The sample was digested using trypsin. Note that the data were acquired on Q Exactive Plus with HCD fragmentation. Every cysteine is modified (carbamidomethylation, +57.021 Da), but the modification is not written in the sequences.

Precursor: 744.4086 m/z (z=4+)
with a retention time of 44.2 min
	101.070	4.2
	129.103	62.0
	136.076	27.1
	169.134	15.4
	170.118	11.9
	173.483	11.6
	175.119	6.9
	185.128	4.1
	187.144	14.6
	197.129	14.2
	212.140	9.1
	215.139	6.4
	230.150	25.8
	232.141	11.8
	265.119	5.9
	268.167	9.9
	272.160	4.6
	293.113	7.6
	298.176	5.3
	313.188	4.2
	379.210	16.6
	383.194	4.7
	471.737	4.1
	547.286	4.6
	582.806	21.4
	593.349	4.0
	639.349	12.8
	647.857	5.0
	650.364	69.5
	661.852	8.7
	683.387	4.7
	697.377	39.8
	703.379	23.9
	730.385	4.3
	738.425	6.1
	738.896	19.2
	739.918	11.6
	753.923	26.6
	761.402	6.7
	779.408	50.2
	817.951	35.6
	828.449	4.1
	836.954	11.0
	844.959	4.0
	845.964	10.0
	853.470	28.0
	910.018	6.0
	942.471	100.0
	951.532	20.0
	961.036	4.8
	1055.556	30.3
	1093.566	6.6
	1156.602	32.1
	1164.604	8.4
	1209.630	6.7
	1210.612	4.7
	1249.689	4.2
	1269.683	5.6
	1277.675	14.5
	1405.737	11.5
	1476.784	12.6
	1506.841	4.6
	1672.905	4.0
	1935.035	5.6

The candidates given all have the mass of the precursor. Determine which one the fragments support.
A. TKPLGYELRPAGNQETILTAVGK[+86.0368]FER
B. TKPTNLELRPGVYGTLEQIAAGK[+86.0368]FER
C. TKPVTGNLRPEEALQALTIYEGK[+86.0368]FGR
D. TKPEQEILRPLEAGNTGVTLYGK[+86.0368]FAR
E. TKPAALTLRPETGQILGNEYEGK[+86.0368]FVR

C
The counts of b and y ions that match are 2 for A, 2 for B, 19 for C, 2 for D and 3 for E.

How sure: 90%
Assigned peaks: 942.471 -> y7; 650.364 -> y5; 779.408 -> y6; 697.377 -> b13^2+; 817.951 -> b15^2+; 1156.602 -> y9; 1055.556 -> y8; 853.470 -> b16^2+; 136.076 -> imm Y; 753.923 -> b14^2+; 230.150 -> b2; 951.532 -> b18-18^2+; 379.210 -> y3; 169.134 -> internal-PV-28; 187.144 -> internal-LT-28; 197.129 -> internal-PV; 232.141 -> y2; 212.140 -> b2-18; 661.852 -> b12^2+; 293.113 -> internal-YE; 175.119 -> y1; 761.402 -> y6-18; 215.139 -> internal-LT; 910.018 -> b17^2+; 265.119 -> internal-YE-28; 1269.683 -> y10; 298.176 -> internal-PVT; 1506.841 -> b14; 272.160 -> internal-GK[+86.0368]; 101.070 -> imm Q; 313.188 -> internal-ALQ; 471.737 -> y7^2+; 185.128 -> internal-AL; 593.349 -> y4; 844.959 -> b16-17^2+